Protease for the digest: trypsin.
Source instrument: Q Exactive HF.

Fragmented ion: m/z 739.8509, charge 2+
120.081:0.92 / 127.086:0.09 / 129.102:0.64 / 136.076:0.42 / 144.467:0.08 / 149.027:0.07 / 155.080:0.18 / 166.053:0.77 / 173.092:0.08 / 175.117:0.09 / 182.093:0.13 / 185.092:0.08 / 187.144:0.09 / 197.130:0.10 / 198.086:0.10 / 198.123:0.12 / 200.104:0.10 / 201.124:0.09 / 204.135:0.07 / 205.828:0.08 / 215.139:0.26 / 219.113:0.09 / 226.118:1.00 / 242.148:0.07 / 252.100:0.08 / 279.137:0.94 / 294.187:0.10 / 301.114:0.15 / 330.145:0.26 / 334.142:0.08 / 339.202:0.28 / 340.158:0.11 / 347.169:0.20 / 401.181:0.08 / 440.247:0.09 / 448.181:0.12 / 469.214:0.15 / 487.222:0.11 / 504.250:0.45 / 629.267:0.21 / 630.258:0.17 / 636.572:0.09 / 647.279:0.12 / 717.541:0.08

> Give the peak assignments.
y1 +M[+15.9949] (166.053), y2 +L (279.137), y4 +PQ (504.250), b2 +QA (200.104), b3 +F (347.169), b6 +AND (647.279), y2-CH4SO (215.139), y4-NH3 (487.222), b2-H2O (182.093), b3-NH3 (330.145), b4-NH3 (401.181), b6-H2O (629.267), b6-NH3 (630.258), int PQ-CO (198.123), int AF (219.113), int PQ (226.118), int QL (242.148), int AND (301.114), int PQL (339.202), int FAND (448.181), immonium F (120.081)

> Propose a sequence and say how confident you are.
QAFANDLTNPQLM[+15.9949]
How sure: secure, 99%

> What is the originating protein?
GmrSD restriction endonucleases C-terminal domain-containing protein (IFM46972_07336, A0A8H3RZU4, Aspergillus udagawae), residues 136 to 148; number of other genes with the same peptide: 4.

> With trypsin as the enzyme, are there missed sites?
No.

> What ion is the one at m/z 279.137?
The ion y2 gives the peak at m/z 279.137; it corresponds to the last 2 residues (LM), charge 1+.

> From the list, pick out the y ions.
y1, y2 and y4.